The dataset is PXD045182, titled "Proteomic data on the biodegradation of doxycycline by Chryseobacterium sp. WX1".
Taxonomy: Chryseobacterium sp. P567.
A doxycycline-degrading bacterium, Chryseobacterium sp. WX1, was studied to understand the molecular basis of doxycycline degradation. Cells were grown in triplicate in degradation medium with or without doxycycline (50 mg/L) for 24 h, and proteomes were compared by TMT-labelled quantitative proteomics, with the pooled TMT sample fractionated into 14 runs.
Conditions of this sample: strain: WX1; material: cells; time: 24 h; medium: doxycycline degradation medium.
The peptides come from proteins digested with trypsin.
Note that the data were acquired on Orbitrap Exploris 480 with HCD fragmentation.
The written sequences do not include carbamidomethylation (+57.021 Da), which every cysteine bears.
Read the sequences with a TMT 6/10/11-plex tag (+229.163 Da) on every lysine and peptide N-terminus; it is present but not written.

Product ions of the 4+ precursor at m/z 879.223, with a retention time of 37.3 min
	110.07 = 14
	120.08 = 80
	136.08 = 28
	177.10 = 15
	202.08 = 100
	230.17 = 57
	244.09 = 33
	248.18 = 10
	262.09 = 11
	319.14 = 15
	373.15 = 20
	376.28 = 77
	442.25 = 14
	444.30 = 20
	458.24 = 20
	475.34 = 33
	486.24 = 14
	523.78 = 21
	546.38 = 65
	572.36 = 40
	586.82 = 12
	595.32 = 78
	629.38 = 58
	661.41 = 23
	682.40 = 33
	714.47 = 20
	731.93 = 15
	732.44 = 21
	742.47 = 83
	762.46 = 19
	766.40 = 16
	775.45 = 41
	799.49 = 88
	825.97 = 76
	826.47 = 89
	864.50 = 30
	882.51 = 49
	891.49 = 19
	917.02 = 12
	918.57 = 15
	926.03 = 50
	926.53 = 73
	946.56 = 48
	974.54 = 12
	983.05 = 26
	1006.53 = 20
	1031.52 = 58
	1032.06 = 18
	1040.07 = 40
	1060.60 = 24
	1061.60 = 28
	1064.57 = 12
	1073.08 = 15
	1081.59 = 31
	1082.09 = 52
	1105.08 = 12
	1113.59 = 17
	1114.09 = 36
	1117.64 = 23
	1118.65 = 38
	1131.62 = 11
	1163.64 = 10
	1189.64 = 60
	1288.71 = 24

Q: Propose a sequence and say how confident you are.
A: TLQGLGFNEVM[Oxidation]NNSLTSVKDETDAVK (99%)

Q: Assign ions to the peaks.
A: 120.08 (Imm-F) | 230.17 (cleaved tag) | 244.09 (internal NE) | 262.09 (internal M[Oxidation]N) | 319.14 (internal GFN) | 376.28 (y1) | 444.30 (b2) | 475.34 (y2) | 546.38 (y3) | 572.36 (b3) | 629.38 (b4) | 661.41 (y4) | 682.40 (y8^2) | 714.47 (a5) | 731.93 (y9^2) | 732.44 (y9^2 iso1) | 742.47 (b5) | 762.46 (y5) | 775.45 (y10^2) | 799.49 (b6) | 825.97 (y11^2) | 826.47 (y11^2 iso1) | 882.51 (y12^2) | 917.02 (y13-H2O^2) | 918.57 (a7) | 926.03 (y13^2) | 926.53 (y13^2 iso1) | 946.56 (b7) | 974.54 (y14-NH3^2) | 983.05 (y14^2) | 1006.53 (y7) | 1040.07 (y15^2) | 1060.60 (b8) | 1061.60 (b8 iso1) | 1081.59 (y16-CH4SO^2) | 1082.09 (y16-CH4SO^2 iso1) | 1105.08 (y16-NH3^2) | 1113.59 (y16^2) | 1114.09 (y16^2 iso1) | 1189.64 (b9) | 1288.71 (b10)

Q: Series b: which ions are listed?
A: b2, b3, b4, b5, b6, b7, b8, b9 and b10.

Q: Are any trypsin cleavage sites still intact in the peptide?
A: It contains 1, located after K19.

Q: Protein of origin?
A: Phenylalanine--tRNA ligase beta subunit (pheT, A0A411DMG8, Chryseobacterium indologenes), residues 517 to 542.